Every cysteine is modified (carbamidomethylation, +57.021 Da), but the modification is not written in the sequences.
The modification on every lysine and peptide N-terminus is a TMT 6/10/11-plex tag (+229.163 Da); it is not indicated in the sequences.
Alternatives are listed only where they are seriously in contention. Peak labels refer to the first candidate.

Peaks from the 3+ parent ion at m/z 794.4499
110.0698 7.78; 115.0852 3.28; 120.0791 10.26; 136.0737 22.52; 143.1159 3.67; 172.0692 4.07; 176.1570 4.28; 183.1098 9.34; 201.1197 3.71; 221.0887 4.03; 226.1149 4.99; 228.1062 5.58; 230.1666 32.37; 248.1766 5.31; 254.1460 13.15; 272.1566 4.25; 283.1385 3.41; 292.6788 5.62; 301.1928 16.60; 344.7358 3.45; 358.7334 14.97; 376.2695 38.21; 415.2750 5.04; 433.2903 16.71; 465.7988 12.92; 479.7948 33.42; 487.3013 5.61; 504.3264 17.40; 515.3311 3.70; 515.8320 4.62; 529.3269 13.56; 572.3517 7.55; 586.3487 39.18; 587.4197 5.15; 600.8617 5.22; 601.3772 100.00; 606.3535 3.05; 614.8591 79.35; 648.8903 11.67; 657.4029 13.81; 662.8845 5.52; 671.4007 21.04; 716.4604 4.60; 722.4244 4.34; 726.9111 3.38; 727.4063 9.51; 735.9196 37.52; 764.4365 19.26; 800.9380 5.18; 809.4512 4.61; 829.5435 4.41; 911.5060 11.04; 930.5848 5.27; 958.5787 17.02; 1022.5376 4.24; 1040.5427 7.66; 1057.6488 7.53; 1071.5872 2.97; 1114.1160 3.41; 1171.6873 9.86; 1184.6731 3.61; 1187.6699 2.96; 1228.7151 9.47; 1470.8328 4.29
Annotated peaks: y1 376.27 | y2 504.33 | y3 601.38 | y3^2 301.19 | y4 764.44 | y5 911.51 | y6 1040.54 | b1 587.42 | b2 716.46 | b2^2 358.73 | b3 829.54 | b3^2 415.28 | b4 958.58 | b4^2 479.79 | b5 1057.65 | b5^2 529.33 | b6 1171.69 | b6^2 586.35 | b7 1228.72 | b7^2 614.86 | b8^2 671.40 | b9 1470.83 | b9^2 735.92 | b10^2 809.45 | y2-NH3 487.30 | y3-NH3^2 292.68 | y6-H2O 1022.54 | b8-NH3^2 662.88 | b9-H2O^2 726.91 | b9-NH3^2 727.41 | b10-NH3^2 800.94 | a4 930.58 | internal NG 172.07 | internal PQ 226.11 | imm. F 120.08 | imm. Y 136.07 | intact tag 230.17
Rank 1: KELEVNGIEFYPQK, secure, 99%
Mods: only the fixed ones
Calculated monoisotopic mass: 2380.3611 Da
Matched intensity: 79%
Cleavages seen: 13 of 13
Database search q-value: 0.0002
From protein: Neuronal-specific septin-3 (Septin3, Q9Z1S5)
Protein positions: 226-239
Protein's organism: Mus musculus
Neutral mass: 2380.328 Da
Stretches of unproven order: none

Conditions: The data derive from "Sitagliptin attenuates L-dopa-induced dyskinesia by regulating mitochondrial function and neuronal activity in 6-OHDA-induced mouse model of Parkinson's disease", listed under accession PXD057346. The origin of the sample is Mus musculus. Sample details: run type: fraction series; material: striatum; mixed conditions: vehicle + L-dopa and sitagliptin + L-dopa; fraction: fraction 05. Digestion: trypsin. Note that the data were acquired on Orbitrap Exploris 240 with HCD fragmentation.